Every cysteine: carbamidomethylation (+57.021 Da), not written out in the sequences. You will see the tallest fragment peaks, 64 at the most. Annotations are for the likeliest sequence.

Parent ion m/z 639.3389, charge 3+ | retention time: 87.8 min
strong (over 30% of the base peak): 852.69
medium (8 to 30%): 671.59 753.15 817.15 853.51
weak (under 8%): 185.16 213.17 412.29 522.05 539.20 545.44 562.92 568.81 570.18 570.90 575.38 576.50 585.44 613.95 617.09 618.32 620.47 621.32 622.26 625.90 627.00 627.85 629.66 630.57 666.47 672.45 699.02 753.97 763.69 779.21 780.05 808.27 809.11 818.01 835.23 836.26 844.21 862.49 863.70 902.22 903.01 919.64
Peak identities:
213.17	b2
568.81	y15+++
585.44	y10++
613.95	y11++
671.59	y12++
753.15	y13++
817.15	y14++
852.69	y15++
902.22	y16++
Peptide call: IVAQYN(deam)GHLGPVYSLQR
Reliability: 0.95
PTMs: deamidation on N6 | Error: -0.2 ppm | Share of listed intensity explained: 65% | Bond coverage: 7 of 16 | Measured neutral mass: 1914.995 Da | Stretches of unproven order: H8-R17

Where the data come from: Sample species: Magallana gigas. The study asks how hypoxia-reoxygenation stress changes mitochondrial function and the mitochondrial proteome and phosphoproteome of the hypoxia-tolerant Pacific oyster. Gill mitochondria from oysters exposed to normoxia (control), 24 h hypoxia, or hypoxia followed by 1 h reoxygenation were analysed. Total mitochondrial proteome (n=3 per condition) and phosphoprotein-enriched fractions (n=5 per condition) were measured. Experimental condition: material: gill mitochondria; extract: phosphoprotein-enriched mitochondrial proteins. Protease for the digest: trypsin. Note that fragmentation was by CID. Fragment masses are of low resolution, good to about 0.5 m/z.